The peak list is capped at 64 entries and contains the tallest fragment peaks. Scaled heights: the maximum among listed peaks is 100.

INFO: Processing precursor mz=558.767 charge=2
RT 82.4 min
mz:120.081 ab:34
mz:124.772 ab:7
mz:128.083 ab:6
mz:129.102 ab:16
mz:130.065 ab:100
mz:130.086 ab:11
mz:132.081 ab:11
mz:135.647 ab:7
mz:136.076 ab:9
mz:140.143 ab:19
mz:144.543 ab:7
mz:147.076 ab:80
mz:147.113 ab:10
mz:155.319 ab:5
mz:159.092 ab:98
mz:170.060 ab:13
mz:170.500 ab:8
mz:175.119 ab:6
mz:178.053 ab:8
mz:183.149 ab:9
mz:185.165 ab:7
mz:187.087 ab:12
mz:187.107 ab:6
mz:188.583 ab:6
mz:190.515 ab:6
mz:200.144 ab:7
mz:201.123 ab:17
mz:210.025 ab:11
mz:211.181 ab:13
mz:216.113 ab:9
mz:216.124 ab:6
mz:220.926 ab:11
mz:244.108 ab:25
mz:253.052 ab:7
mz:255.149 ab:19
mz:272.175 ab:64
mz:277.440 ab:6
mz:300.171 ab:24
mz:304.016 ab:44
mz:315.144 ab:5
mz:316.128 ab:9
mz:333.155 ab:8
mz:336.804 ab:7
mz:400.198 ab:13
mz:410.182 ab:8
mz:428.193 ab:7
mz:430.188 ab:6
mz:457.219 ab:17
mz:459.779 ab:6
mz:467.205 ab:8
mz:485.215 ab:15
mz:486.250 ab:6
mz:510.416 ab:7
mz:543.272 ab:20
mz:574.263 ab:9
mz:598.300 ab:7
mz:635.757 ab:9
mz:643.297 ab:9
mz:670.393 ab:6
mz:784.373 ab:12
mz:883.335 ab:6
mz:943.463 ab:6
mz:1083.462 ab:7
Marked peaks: 147.076 y2 +GA | 333.155 y3 +W | 574.263 y6 +PSG | 300.171 b2 +WI | 486.250 b3 +W | 543.272 b4 +G | 784.373 b7 +PSG | 315.144 y3-H2O | 272.175 a2 | 428.193 int. WGPS | 485.215 int. PSGWG | 159.092 imm. W
Best candidate: WIWGPSGWGA
ID confidence: 99%
Modifications: none; Elemental formula: C56H69N13O12; Intensity explained: 36%; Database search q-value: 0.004; Taxon: Homo sapiens; Residues whose order the peaks leave open: W1-I2, P5-G7, G9-A10

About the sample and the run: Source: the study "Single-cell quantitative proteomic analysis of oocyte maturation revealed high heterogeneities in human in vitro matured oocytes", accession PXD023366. Derived from Homo sapiens. The sample: material: oocyte (single cell); time: germinal vesicle stage; treatment: none (immature). The proteins underwent trypsin digestion. Instrument and fragmentation method: Q Exactive HF, HCD.